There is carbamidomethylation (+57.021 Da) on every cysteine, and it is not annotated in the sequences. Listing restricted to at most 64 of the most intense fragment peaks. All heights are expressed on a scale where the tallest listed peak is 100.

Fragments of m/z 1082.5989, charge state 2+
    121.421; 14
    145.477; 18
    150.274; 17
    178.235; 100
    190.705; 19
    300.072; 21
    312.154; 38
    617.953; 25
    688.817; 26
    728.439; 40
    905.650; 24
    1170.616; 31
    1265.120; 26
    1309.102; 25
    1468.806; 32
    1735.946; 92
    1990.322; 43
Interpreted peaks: 728.439 y7 | 1170.616 y11 | 1468.806 y14 | 1735.946 y17 | 312.154 b3-18
Proposed peptide: ISEVPAVAQVIAEEPAVKGEK (confidence 60%)

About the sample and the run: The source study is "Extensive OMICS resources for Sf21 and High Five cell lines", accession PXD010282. The study covers Spodoptera frugiperda and Trichoplusia ni. Cell pellets lysed by sonication in RapiGest, reduced/alkylated, TCA precipitated, LysC/trypsin digested, HLB desalted, offline high-pH RP fractionation into 10 pooled fractions; nanoLC-MS/MS DDA HCD on Orbitrap Fusion Lumos. Sample details: strain: High Five; material: cells; extract: tryptic peptides, high pH reversed-phase prefractionated; method: MaxQuant Andromeda peak list, HCD FTMS. Digestion was done with trypsin. The software merged each recognised isotope cluster into one peak at charge 1.